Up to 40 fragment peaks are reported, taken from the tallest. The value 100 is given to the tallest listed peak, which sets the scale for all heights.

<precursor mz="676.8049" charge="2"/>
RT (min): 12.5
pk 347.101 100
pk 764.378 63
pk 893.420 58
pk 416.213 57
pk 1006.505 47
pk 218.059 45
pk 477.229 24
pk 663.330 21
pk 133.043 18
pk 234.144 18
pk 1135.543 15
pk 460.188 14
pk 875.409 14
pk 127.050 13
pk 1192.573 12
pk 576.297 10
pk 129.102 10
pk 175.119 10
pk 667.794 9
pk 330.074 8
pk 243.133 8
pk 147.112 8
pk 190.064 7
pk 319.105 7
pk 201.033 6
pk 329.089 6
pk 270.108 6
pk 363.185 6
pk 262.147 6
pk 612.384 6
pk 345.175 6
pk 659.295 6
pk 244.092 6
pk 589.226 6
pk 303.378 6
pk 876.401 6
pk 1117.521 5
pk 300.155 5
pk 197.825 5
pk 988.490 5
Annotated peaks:
ion	m/z
y1-H2O	129.10
a1	133.04
y1	147.11
a2	190.06
b2	218.06
y2	234.14
int. EL	243.13
int. NE	244.09
int. GEL	300.16
a3	319.11
b3-H2O	329.09
y3-H2O	345.18
b3	347.10
y3	363.19
b4	460.19
y4	477.23
y5	576.30
b5	589.23
y6	663.33
parent-H2O^2	667.79
y7	764.38
y8-H2O	875.41
y8-NH3	876.40
y8	893.42
y9-H2O	988.49
y9	1006.51
y10	1135.54
y11	1192.57
Proposed sequence: C[+57.0215]GELETSVNESK
ID confidence: 0.99
PTMs: carbamidomethylation on C1; Molecular formula: C53H89N15O24S; Precursor mass error: +2.0 ppm; Bonds covered: 11 of 11; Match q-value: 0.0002; Protein match: Rootletin (CROCC, A0A2B4S4W2); Residues: 199-210; Precursor neutral mass: 1351.595 Da; Residues the ladder does not order: none

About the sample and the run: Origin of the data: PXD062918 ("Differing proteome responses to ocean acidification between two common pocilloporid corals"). The sample was obtained from Stylophora pistillata. Recorded for this sample: material: whole body tissue; treatment: seawater pCO2 ~480 ppm (control); time: 62 days; medium: seawater at 28 C; method: Q Exactive HF, label-free. Proteolysis was carried out with trypsin. Fragmentation technique: HCD.